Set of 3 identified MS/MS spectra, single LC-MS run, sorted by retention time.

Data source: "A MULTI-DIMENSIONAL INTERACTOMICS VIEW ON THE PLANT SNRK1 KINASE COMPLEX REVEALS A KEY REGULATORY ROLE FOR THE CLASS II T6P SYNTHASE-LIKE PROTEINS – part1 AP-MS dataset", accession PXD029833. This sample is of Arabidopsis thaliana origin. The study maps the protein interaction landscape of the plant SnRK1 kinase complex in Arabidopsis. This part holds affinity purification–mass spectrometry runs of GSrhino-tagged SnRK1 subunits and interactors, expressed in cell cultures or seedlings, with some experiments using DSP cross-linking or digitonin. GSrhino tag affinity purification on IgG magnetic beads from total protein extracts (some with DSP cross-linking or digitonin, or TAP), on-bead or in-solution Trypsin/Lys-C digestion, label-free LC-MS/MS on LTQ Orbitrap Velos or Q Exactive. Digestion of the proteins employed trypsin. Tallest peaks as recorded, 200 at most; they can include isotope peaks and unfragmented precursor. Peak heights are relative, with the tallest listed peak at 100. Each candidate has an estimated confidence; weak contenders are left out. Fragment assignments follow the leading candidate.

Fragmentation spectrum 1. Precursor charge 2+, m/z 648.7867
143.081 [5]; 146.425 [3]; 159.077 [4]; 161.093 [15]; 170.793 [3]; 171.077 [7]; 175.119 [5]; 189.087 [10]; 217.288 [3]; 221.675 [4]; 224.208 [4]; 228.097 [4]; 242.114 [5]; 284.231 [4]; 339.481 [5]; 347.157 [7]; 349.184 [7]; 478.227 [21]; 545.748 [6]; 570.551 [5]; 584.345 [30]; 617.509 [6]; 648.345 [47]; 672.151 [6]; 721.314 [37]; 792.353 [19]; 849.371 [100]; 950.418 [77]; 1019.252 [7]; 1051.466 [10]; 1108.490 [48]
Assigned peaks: 159.077 TG internal; 161.093 a2; 171.077 b2-H2O; 175.119 y1; 189.087 b2; 228.097 b3-H2O; 347.157 b4; 349.184 y3; 478.227 y4; 545.748 y11-H2O 2+; 721.314 y6; 792.353 y7; 849.371 y8; 950.418 y9; 1051.466 y10; 1108.490 y11
First choice: STGTTGANEESSR
How sure: very strong
Elemental formula: C48H81N17O25

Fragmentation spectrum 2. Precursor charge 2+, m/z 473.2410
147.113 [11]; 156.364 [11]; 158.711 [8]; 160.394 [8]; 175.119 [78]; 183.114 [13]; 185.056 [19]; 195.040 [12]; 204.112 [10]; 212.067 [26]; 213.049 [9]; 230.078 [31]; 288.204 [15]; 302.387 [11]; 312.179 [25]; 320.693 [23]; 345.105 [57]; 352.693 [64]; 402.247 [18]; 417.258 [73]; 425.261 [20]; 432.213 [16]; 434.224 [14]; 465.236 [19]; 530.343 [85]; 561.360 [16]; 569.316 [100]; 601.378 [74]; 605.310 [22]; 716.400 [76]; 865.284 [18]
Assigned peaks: 147.113 y1; 212.067 b2-H2O; 213.049 b2-NH3; 230.078 b2; 345.105 b3; 417.258 y3; 530.343 y4; 601.378 y5; 716.400 y6
First choice: DNDAINRK
How sure: very strong
Elemental formula: C37H64N14O15

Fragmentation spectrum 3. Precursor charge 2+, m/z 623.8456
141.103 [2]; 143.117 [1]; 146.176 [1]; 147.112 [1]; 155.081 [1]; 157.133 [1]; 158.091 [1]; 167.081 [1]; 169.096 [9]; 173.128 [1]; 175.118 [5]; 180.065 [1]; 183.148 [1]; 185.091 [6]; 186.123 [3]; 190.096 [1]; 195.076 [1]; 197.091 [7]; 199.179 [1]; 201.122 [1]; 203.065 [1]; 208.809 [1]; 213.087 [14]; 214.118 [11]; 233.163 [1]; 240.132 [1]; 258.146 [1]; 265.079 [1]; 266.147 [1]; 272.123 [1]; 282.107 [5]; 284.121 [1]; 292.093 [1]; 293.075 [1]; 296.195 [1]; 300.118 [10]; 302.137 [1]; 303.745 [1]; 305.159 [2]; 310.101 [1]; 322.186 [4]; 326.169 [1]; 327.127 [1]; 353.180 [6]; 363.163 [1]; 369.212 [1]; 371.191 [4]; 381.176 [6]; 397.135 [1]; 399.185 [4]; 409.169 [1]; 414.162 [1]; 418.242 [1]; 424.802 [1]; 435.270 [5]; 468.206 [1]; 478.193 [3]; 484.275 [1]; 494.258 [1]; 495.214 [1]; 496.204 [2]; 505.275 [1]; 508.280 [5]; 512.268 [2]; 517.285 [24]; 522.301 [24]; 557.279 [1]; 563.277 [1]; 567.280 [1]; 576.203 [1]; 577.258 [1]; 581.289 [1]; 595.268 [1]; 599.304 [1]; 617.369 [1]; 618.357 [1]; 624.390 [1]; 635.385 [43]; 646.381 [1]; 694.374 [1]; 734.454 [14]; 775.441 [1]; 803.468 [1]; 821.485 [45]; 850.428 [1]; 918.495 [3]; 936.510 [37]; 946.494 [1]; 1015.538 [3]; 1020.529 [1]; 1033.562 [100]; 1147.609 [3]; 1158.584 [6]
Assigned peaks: 158.091 y1-NH3; 173.128 LS-CO internal; 175.118 y1; 185.091 PD-CO internal; 186.123 a2; 197.091 b2-NH3; 201.122 LS internal; 203.065 DS internal; 213.087 PD internal; 214.118 b2; 282.107 PDS-H2O internal; 300.118 PDS internal; 305.159 y2-NH3; 322.186 y2; 327.127 NPD internal; 399.185 PDSV internal; 409.169 b4-NH3; 414.162 NPDS internal; 418.242 y3-NH3; 435.270 y3; 495.214 b5-H2O; 496.204 b5-NH3; 505.275 y4-NH3; 508.280 y9-H2O 2+; 512.268 PDSVL internal; 517.285 y9 2+; 522.301 y4; 595.268 b6-NH3; 599.304 PDSVLS internal; 617.369 y5-H2O; 618.357 y5-NH3; 635.385 y5; 734.454 y6; 803.468 y7-H2O; 821.485 y7; 918.495 y8-H2O; 936.510 y8; 1033.562 y9; 1147.609 y10
First choice: VNPDSVLSLFR
How sure: very strong
Elemental formula: C56H91N15O17